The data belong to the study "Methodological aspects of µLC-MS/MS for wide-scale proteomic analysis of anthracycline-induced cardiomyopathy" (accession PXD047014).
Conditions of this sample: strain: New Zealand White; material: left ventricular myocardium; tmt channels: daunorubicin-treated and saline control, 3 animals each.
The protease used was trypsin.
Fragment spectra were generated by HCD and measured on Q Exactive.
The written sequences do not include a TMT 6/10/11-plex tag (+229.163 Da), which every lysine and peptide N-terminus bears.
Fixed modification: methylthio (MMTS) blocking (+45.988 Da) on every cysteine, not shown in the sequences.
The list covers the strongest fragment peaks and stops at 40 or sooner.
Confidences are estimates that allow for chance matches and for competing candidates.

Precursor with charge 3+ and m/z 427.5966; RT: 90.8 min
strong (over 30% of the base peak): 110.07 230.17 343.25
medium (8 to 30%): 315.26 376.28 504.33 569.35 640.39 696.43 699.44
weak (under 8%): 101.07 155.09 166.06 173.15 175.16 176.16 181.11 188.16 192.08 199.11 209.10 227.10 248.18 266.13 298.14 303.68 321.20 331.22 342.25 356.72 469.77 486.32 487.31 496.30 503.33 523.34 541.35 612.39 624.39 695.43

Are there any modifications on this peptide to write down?
Negative.

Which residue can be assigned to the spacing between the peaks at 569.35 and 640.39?
Delta = 71.04; match: alanine (A) (residue mass 71.04).

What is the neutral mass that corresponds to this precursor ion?
From (m/z − 1.00728) × 3 we get 1279.768 Da.

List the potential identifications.
IPEAHQK (confidence 99%)

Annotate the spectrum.
101.07 [immonium Q], 110.07 [immonium H], 181.11 [internal AH-CO], 199.11 [internal PE-CO], 209.10 [internal AH], 227.10 [internal PE], 230.17 [cleaved tag], 266.13 [internal HQ], 298.14 [internal PEA], 315.26 [a1], 321.20 [y3^2+], 343.25 [b1], 356.72 [y4^2+], 376.28 [y1], 469.77 [y6^2+], 486.32 [y2-H2O], 487.31 [y2-NH3], 504.33 [y2], 541.35 [a3], 569.35 [b3], 612.39 [a4], 640.39 [b4]

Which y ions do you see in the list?
y1, y2, y3, y4 and y6.

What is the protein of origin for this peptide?
GTP:AMP phosphotransferase AK3, mitochondrial (AK3, Q95J94), residues 216 to 222 (shared; other genes: 1).

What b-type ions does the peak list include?
b1, b3 and b4.

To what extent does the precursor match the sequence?
Using the theoretical m/z of 427.5957, one obtains an error of +2.0 ppm.